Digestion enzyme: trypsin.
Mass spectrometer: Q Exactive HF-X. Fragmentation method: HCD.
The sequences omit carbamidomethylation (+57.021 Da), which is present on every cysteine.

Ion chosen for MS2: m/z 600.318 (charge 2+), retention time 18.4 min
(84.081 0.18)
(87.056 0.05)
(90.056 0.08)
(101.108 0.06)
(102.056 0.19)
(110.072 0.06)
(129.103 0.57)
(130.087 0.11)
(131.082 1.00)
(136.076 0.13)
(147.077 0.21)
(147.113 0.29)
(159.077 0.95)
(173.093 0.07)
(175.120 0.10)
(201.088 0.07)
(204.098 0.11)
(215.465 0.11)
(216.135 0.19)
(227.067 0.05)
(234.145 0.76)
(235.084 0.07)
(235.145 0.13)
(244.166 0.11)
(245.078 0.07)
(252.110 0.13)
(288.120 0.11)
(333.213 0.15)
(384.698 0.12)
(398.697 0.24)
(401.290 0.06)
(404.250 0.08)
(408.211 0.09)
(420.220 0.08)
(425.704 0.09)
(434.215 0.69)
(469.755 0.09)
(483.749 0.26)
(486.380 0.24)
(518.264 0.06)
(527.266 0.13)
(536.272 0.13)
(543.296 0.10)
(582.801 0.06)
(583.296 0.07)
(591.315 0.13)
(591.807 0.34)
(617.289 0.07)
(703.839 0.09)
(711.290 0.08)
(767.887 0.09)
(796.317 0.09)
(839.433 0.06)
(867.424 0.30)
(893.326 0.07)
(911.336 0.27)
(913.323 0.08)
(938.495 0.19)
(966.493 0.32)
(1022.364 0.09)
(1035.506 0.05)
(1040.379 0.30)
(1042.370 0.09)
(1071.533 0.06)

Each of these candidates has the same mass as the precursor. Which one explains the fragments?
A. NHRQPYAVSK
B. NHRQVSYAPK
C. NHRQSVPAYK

The answer is A, NHRQPYAVSK. Matched b and y ions: 14 for A, 7 for B and 6 for C.

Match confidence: 99%
Peak annotations:
84.081: imm K-NH3
87.056: a1
101.108: imm K
110.072: imm H
129.103: y1-H2O
130.087: y1-NH3
136.076: imm Y
147.113: y1
216.135: y2-H2O
234.145: y2
235.084: b2-NH3
252.110: b2
333.213: y3
398.697: b6++
404.250: y4
408.211: b3
425.704: b7-NH3++
434.215: b7++
483.749: b8++
518.264: b4-H2O
527.266: b9++
536.272: b4
543.296: y9++
591.315: parent-H2O++
591.807: parent-NH3++
839.433: a7
867.424: b7
938.495: a8
966.493: b8
1035.506: b9-H2O